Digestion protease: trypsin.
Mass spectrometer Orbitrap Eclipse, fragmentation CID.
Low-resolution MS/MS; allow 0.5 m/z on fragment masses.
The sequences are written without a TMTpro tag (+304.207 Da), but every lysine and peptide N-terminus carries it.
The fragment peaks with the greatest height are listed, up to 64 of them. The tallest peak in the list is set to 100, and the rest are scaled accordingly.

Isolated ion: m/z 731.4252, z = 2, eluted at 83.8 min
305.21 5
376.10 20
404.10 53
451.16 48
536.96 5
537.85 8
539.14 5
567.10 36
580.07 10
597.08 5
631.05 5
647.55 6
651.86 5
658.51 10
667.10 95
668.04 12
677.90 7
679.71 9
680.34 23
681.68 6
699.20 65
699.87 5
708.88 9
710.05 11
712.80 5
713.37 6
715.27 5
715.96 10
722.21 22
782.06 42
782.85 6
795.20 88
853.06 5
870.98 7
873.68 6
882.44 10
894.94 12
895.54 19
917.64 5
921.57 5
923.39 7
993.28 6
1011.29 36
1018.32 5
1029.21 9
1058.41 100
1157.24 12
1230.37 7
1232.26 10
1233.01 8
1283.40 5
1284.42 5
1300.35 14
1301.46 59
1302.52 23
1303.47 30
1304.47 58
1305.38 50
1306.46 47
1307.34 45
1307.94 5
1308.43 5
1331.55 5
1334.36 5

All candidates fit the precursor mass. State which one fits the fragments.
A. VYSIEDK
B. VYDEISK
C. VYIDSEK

Choice C, VYIDSEK. b and y ion matches: 6 for A, 8 for B and 12 for C.

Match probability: 0.99
Assignments: [(451.16, "y1"), (580.07, "y2"), (667.10, "y3"), (782.06, "y4"), (895.54, "y5"), (1058.41, "y6"), (404.10, "b1"), (567.10, "b2"), (680.34, "b3"), (795.20, "b4"), (882.44, "b5"), (1011.29, "b6"), (993.28, "b6-H2O"), (376.10, "a1"), (539.14, "a2"), (722.21, "parent-H2O^2"), (668.04, "y3 M+1")]